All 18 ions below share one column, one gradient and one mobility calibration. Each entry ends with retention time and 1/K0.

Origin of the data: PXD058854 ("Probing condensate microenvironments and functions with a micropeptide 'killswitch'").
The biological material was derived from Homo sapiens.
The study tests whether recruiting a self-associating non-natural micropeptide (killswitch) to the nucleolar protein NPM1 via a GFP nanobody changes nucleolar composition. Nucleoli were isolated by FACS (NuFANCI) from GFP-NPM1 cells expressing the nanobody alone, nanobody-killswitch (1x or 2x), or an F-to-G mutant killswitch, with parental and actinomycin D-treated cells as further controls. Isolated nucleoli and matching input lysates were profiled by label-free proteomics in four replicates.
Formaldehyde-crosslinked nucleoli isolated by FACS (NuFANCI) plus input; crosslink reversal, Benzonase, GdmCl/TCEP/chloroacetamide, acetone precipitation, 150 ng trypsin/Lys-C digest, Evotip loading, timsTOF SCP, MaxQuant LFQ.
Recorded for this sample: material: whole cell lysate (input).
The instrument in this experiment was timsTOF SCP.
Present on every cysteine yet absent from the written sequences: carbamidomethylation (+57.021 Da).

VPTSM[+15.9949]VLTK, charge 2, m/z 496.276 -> 1/K0 0.809, RT 18.6 min
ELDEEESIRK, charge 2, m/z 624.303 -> 1/K0 0.911, RT 14.8 min
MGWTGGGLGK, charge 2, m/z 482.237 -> 1/K0 0.804, RT 27.0 min
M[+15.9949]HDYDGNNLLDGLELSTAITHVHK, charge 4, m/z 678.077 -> 1/K0 0.901, RT 45.4 min
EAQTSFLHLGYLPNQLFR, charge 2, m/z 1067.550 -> 1/K0 1.235, RT 53.7 min
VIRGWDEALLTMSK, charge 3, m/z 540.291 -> 1/K0 0.819, RT 42.5 min
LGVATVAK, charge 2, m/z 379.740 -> 1/K0 0.729, RT 18.7 min
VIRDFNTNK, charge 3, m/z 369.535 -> 1/K0 0.682, RT 14.1 min
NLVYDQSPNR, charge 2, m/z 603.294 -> 1/K0 0.898, RT 18.5 min
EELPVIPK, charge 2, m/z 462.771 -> 1/K0 0.903, RT 31.3 min
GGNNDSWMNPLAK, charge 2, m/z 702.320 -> 1/K0 0.977, RT 35.6 min
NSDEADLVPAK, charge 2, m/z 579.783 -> 1/K0 0.878, RT 20.0 min
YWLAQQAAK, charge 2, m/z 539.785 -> 1/K0 0.882, RT 26.7 min
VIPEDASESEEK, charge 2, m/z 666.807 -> 1/K0 0.940, RT 14.8 min
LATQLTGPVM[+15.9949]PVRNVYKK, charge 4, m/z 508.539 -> 1/K0 0.772, RT 32.1 min
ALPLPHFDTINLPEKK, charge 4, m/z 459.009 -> 1/K0 0.780, RT 42.4 min
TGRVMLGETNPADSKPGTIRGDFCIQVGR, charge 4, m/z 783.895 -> 1/K0 1.011, RT 35.3 min
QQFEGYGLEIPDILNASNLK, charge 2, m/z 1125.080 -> 1/K0 1.258, RT 57.8 min